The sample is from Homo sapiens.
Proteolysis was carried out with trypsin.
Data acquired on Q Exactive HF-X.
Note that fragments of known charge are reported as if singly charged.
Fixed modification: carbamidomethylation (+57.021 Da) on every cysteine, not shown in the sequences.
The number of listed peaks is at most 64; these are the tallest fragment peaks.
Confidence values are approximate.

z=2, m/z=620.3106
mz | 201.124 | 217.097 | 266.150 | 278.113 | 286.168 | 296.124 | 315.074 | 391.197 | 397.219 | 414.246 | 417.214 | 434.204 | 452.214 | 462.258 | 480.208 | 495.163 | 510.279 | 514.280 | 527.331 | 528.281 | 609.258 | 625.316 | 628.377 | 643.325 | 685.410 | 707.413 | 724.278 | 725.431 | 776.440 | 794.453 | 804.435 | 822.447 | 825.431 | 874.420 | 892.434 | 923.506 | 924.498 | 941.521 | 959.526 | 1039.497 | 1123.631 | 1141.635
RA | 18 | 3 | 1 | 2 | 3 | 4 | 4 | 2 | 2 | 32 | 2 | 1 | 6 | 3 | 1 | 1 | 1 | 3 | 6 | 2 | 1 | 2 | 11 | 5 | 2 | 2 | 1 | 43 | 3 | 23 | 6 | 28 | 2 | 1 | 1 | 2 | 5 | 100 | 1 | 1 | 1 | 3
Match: TVFS(ph)PTLPAAR, 99%
Mods: phosphorylation on S4 | Formula: C53H87N14O18P | Cleavages seen: 6 of 10 | From protein: Zinc finger CCCH-type antiviral protein 1 (ZC3HAV1, Q7Z2W4) | Species: Homo sapiens
Assigned peaks:
b2 201.12
int. FS(ph) 315.07
y4-NH3 397.22
y4 414.25
b4-H3PO4 417.21
y5 527.33
y6 628.38
y7 725.43
y8-H3PO4 794.45
y8-H2O 874.42
y8 892.43
y9-H3PO4 941.52
y9 1039.50